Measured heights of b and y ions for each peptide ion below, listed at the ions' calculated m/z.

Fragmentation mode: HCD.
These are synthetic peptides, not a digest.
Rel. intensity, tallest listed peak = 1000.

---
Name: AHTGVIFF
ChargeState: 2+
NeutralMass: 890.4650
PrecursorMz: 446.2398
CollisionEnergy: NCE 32
peaks:
  166.086: 970  # y(1)+
  209.103: 500  # b(2)+
  310.151: 190  # b(3)+
  313.155: 350  # y(2)+
  367.172: 250  # b(4)+
  466.241: 1000  # b(5)+
  579.325: 610  # b(6)+
  726.393: 60  # b(7)+

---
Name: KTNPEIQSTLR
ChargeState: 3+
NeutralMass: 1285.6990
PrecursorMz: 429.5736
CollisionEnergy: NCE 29
peaks:
  175.119: 180  # y(1)+
  230.150: 20  # b(2)+
  285.648: 70  # b(5)++
  288.203: 110  # y(2)+
  344.193: 250  # b(3)+
  389.251: 160  # y(3)+
  441.246: 140  # b(4)+
  472.264: 40  # y(8)++
  476.283: 1000  # y(4)+
  570.288: 750  # b(5)+
  604.341: 670  # y(5)+
  683.372: 190  # b(6)+
  717.425: 230  # y(6)+
  811.431: 20  # b(7)+

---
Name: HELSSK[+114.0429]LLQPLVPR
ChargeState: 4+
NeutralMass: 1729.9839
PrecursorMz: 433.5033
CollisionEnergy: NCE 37
peaks:
  136.589: 20  # y(2)++
  175.119: 390  # y(1)+
  267.109: 410  # b(2)+
  272.172: 730  # y(2)+
  291.192: 170  # y(5)++
  371.240: 620  # y(3)+
  380.193: 160  # b(3)+
  398.701: 40  # b(6)++
  455.243: 100  # b(7)++
  467.225: 120  # b(4)+
  484.324: 400  # y(4)+
  511.785: 60  # b(8)++
  554.257: 90  # b(5)+
  575.814: 10  # b(9)++
  581.377: 1000  # y(5)+
  709.436: 10  # y(6)+
  796.395: 110  # b(6)+
  822.520: 20  # y(7)+
  909.479: 90  # b(7)+
  1022.563: 10  # b(8)+

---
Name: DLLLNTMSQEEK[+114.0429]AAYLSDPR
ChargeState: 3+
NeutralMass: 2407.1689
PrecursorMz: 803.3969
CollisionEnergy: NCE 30
peaks:
  175.119: 30  # y(1)+
  229.118: 390  # b(2)+
  272.172: 1000  # y(2)+
  342.202: 300  # b(3)+
  387.199: 20  # y(3)+
  455.286: 40  # b(4)+
  474.231: 70  # y(4)+
  587.315: 120  # y(5)+
  670.377: 30  # b(6)+
  750.378: 170  # y(6)+
  794.388: 10  # b(13)++
  804.387: 60  # y(13)++
  821.415: 150  # y(7)+
  869.907: 30  # y(14)++
  892.452: 130  # y(8)+
  920.431: 50  # y(15)++
  977.452: 90  # y(16)++
  1033.994: 60  # y(17)++
  1090.536: 20  # y(18)++
  1134.590: 40  # y(9)+
  1263.633: 30  # y(10)+
  1392.675: 30  # y(11)+
  1607.766: 10  # y(13)+

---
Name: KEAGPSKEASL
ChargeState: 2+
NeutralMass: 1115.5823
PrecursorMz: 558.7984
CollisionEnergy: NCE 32
peaks:
  132.102: 176  # y(1)+
  219.134: 559  # y(2)+
  258.145: 206  # b(2)+
  290.171: 73  # y(3)+
  329.182: 265  # b(3)+
  366.200: 29  # y(7)++
  386.203: 176  # b(4)+
  394.711: 15  # y(8)++
  414.217: 132  # b(8)++
  419.214: 29  # y(4)+
  449.735: 353  # b(9)++
  483.256: 59  # b(5)+
  493.251: 382  # b(10)++
  547.309: 132  # y(5)+
  570.288: 617  # b(6)+
  634.341: 73  # y(6)+
  698.383: 265  # b(7)+
  731.393: 353  # y(7)+
  788.415: 485  # y(8)+
  827.426: 162  # b(8)+
  859.452: 1000  # y(9)+
  898.463: 382  # b(9)+
  985.495: 88  # b(10)+
  988.495: 573  # y(10)+

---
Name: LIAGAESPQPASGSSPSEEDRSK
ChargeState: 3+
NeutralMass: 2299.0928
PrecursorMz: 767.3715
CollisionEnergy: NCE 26
peaks:
  227.175: 320  # b(2)+
  298.213: 70  # b(3)+
  355.234: 30  # b(4)+
  390.246: 20  # y(3)+
  426.271: 20  # b(5)+
  474.225: 30  # y(8)++
  555.314: 20  # b(6)+
  633.284: 20  # y(12)++
  634.315: 10  # y(5)+
  642.346: 30  # b(7)+
  717.329: 160  # y(14)++
  781.358: 10  # y(15)++
  829.884: 380  # y(16)++
  867.457: 20  # b(9)+
  873.400: 290  # y(17)++
  937.922: 190  # y(18)++
  947.443: 50  # y(8)+
  973.440: 90  # y(19)++
  1001.951: 330  # y(20)++
  1034.475: 20  # y(9)+
  1037.470: 1000  # y(21)++
  1094.012: 20  # y(22)++
  1178.528: 20  # y(11)+
  1265.560: 20  # y(12)+
  1433.650: 70  # y(14)+

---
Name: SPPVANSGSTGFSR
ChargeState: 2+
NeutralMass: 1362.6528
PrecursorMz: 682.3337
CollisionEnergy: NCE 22
peaks:
  175.119: 20  # y(1)+
  185.092: 480  # b(2)+
  262.151: 60  # y(2)+
  282.145: 120  # b(3)+
  381.213: 250  # b(4)+
  409.219: 20  # y(3)+
  452.250: 300  # b(5)+
  466.241: 50  # y(4)+
  566.293: 120  # b(6)+
  567.289: 80  # y(5)+
  590.291: 1000  # y(12)++
  638.818: 580  # y(13)++
  653.325: 90  # b(7)+
  654.321: 80  # y(6)+
  710.347: 20  # b(8)+
  711.342: 200  # y(7)+
  797.379: 20  # b(9)+
  798.374: 200  # y(8)+
  898.427: 20  # b(10)+
  912.417: 340  # y(9)+
  983.454: 340  # y(10)+
  1082.522: 90  # y(11)+
  1102.516: 20  # b(12)+
  1179.575: 750  # y(12)+

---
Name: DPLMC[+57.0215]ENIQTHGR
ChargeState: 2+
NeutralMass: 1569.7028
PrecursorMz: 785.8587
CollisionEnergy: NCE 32
peaks:
  175.119: 80  # y(1)+
  213.087: 300  # b(2)+
  232.140: 190  # y(2)+
  326.171: 580  # b(3)+
  369.199: 160  # y(3)+
  457.212: 120  # b(4)+
  470.247: 210  # y(4)+
  557.757: 100  # y(9)++
  598.306: 260  # y(5)+
  617.242: 50  # b(5)+
  623.277: 190  # y(10)++
  679.819: 70  # y(11)++
  711.390: 160  # y(6)+
  728.345: 340  # y(12)++
  746.285: 40  # b(6)+
  825.433: 300  # y(7)+
  860.328: 50  # b(7)+
  954.475: 350  # y(8)+
  973.412: 50  # b(8)+
  1101.470: 10  # b(9)+
  1114.506: 1000  # y(9)+
  1245.546: 710  # y(10)+
  1358.630: 160  # y(11)+

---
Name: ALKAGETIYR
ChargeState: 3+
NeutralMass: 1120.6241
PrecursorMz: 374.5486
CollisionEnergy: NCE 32
peaks:
  175.119: 370  # y(1)+
  185.128: 90  # b(2)+
  313.223: 30  # b(3)+
  338.182: 1000  # y(2)+
  384.261: 40  # b(4)+
  451.266: 350  # y(3)+
  469.259: 100  # y(8)++
  552.314: 310  # y(4)+
  570.325: 70  # b(6)+
  671.372: 60  # b(7)+
  681.357: 30  # y(5)+
  738.378: 230  # y(6)+
  809.415: 470  # y(7)+
  937.510: 20  # y(8)+

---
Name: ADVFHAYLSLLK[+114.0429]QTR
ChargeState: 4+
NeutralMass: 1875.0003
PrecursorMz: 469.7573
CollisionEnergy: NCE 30
peaks:
  175.119: 160  # y(1)+
  187.071: 270  # b(2)+
  276.167: 280  # y(2)+
  286.140: 50  # b(3)+
  323.685: 190  # y(4)++
  380.227: 290  # y(5)++
  404.225: 690  # y(3)+
  436.769: 80  # y(6)++
  480.285: 50  # y(7)++
  481.940: 60  # y(11)+++
  502.745: 30  # b(9)++
  530.963: 60  # y(12)+++
  563.986: 40  # y(13)+++
  570.267: 130  # b(5)+
  602.328: 70  # y(14)+++
  641.304: 80  # b(6)+
  646.363: 1000  # y(4)+
  653.878: 30  # y(10)++
  722.407: 100  # y(11)++
  759.447: 590  # y(5)+
  795.941: 30  # y(12)++
  804.367: 100  # b(7)+
  872.531: 100  # y(6)+
  917.452: 80  # b(8)+
  959.563: 150  # y(7)+
  1004.484: 60  # b(9)+